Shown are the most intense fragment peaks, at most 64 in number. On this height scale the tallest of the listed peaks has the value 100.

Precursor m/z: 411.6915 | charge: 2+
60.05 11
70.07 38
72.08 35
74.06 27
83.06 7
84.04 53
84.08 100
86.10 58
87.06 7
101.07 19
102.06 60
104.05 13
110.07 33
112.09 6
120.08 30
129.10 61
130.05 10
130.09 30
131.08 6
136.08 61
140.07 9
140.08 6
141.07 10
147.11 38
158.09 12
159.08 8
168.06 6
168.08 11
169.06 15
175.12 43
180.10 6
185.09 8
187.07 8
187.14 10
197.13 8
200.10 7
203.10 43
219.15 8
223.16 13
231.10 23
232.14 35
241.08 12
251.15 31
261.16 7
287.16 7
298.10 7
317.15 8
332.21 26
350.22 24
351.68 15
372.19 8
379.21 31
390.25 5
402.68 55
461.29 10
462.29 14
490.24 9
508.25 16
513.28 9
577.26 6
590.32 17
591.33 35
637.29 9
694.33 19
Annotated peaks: 175.12 y_1; 232.14 y_2; 379.21 y_3; 508.25 y_4; 637.29 y_5; 490.24 y_4-18; 168.08 b_2-18; 169.06 b_2-17; 298.10 b_3-17; 101.07 a_1; 158.09 a_2; 402.68 precursor-18^2; 84.04 imm(E-18); 102.06 imm(E); 112.09 imm(R-17); 120.08 imm(F)
Interpretation: QGEEFGR (0.99)
Error: +2.0 ppm | Protein's organism: Mus musculus | Stretches of unproven order: Q1-G2

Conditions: Species sampled: Mus musculus. Sample details: material: whole brain; genotype: microglia-specific Grb2 knockout (Cx3cr1-Cre Grb2 fl/fl); health: hydrocephalus. Proteolytic enzyme: trypsin. The instrument was Q Exactive Plus, and the fragmentation method was HCD.